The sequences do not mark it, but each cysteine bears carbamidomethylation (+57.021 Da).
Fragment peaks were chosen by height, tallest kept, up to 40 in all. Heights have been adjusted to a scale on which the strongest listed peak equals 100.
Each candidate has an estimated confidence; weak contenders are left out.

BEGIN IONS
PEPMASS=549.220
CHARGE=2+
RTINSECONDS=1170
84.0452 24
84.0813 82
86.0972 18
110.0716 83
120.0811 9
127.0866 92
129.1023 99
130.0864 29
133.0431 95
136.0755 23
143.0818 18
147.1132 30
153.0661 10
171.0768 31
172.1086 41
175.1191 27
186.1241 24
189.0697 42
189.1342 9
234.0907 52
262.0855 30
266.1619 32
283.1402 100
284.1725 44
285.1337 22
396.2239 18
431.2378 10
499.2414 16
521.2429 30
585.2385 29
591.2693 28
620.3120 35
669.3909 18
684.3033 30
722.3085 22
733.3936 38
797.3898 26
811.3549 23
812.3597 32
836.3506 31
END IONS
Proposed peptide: CTNMCFHK (firm, 99%)
Mods: only the fixed ones | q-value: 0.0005
Fragment assignments: 129.10 y1-H2O, 133.04 a1, 110.07 immonium H, 84.08 immonium K-NH3, 234.09 a2, 284.17 y2, 266.16 y2-H2O, 836.35 y6, 147.11 y1, 262.09 b2, 130.09 y1-NH3, 591.27 y4, 722.31 y5, 431.24 y3, 120.08 immonium F

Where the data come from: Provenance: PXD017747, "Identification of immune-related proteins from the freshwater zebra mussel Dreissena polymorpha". Source species: Dreissena polymorpha. Protein digestion was performed with trypsin. The mass spectrometer was Q Exactive HF.